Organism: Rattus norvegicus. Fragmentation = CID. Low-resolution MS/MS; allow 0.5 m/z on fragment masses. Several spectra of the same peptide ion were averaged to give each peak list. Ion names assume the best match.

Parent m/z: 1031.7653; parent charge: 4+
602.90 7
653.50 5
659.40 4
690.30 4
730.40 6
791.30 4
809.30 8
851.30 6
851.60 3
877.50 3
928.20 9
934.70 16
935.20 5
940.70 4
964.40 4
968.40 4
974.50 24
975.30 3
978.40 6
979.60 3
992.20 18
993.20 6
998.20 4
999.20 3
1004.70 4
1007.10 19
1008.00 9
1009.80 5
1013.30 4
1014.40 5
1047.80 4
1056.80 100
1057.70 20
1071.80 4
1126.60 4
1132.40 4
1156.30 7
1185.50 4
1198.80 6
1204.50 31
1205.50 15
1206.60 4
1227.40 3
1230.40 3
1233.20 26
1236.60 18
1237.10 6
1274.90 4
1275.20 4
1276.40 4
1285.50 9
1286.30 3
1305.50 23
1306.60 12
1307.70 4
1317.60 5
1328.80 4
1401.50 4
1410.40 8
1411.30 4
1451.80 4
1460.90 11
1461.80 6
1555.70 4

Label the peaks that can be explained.
mz,ion
659.40,y5+
730.40,y6+
877.50,y7+
978.40,y8+
1204.50,y10+
1305.50,y11+
1555.70,y13+
1007.10,y17++
928.20,b19++
992.20,b20++
1056.80,b21++
1285.50,b25++
1328.80,b26++
1236.60,b35+++
974.50,b28+++ or y25+++
1460.90,b28++ or y25++
979.60,y8+ M+1
1205.50,y10+ M+1
1306.60,y11+ M+1

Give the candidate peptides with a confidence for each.
HSGLLSALGLALADVVHEAQEPC(cam)SLSYTPETFAQLDQR
Posterior probability: 0.99

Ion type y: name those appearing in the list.
y5, y6, y7, y8, y10, y11, y13 and y17.

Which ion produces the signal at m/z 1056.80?
The peak at m/z 1056.80 comes from b21++, that is, the first 21 residues (HSGLLSALGLALADVVHEAQE), charge 2+.

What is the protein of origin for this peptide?
5-oxoprolinase (Oplah, P97608), residues 513 to 550.

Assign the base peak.
The peak at m/z 1056.80 is b21++: the first 21 residues (HSGLLSALGLALADVVHEAQE), charge 2+.